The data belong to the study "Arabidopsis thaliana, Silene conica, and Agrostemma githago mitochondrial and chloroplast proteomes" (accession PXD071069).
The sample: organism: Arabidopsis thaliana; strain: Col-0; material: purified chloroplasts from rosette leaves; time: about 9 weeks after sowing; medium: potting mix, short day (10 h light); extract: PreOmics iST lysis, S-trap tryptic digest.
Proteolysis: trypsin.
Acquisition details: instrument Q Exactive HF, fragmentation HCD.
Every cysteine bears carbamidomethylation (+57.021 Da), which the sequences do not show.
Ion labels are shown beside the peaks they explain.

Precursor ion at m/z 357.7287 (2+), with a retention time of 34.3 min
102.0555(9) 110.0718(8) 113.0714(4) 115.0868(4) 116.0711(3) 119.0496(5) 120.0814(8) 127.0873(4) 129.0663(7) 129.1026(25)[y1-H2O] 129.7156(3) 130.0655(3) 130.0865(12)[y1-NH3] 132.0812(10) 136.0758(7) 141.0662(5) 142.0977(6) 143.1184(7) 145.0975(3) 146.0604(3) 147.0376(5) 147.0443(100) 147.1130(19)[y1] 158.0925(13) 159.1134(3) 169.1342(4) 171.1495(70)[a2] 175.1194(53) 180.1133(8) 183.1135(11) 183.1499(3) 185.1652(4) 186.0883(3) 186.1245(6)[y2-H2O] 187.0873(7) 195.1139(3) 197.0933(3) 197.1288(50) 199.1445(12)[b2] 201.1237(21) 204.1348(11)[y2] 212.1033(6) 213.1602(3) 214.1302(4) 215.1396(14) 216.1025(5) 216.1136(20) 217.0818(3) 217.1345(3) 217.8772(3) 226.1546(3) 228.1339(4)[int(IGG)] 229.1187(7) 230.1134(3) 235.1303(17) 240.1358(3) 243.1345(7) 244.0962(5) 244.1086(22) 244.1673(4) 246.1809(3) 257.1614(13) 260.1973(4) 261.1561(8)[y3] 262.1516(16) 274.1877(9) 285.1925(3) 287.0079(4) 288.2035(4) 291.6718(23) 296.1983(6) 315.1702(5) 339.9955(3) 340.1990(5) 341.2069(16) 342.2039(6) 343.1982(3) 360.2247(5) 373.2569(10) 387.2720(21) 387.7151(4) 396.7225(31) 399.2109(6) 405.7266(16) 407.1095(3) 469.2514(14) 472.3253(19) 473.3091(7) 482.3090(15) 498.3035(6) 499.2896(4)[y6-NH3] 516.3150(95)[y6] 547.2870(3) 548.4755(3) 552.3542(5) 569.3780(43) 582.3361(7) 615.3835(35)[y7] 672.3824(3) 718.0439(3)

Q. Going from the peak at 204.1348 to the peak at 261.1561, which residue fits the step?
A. The interval measures 57.0213 and matches glycine (G), residue mass 57.0215.

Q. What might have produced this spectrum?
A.
#1 VVAAIGGK (prob. 90%)

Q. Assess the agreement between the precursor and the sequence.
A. Theoretical m/z 357.7291; mass error -1.0 ppm.

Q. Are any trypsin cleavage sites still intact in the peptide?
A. Count: 0.

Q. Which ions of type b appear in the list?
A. b2.